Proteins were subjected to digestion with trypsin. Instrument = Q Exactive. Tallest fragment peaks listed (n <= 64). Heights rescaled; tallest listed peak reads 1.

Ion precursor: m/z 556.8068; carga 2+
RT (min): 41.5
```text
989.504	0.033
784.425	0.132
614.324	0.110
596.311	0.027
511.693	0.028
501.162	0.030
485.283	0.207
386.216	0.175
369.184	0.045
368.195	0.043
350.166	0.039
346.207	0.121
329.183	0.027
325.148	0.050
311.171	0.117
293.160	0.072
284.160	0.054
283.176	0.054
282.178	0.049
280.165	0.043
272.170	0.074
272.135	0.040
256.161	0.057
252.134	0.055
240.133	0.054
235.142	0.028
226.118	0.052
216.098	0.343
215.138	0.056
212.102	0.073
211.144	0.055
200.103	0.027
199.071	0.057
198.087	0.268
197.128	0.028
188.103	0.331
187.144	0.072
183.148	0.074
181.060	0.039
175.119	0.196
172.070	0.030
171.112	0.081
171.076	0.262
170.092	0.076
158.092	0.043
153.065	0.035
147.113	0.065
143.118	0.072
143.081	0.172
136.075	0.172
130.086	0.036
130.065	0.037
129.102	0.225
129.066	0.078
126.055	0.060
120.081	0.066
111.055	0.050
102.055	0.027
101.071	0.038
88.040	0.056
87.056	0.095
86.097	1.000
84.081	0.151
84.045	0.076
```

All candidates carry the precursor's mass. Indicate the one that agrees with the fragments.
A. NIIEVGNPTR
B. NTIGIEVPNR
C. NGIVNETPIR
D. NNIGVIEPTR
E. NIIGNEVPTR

B fits best. Per candidate, the matched b and y ions number 1 for A, 7 for B, 2 for C, 2 for D and 1 for E.

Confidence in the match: 0.99
Marked peaks: 84.05 Imm-E-H2O, 86.10 Imm-L/I, 87.06 a1, 102.06 Imm-E, 143.12 int. IG-CO, 158.09 y1-NH3, 171.11 int. IG, 175.12 y1, 187.14 int. TI-CO, 188.10 a2, 197.13 int. VP, 198.09 b2-H2O, 199.07 b2-NH3, 212.10 int. PN, 215.14 int. TI, 216.10 b2, 272.14 y2-NH3, 311.17 b3-H2O, 329.18 b3, 368.20 b4-H2O, 386.22 y3, 485.28 y4, 596.31 y5-H2O, 614.32 y5, 784.43 y7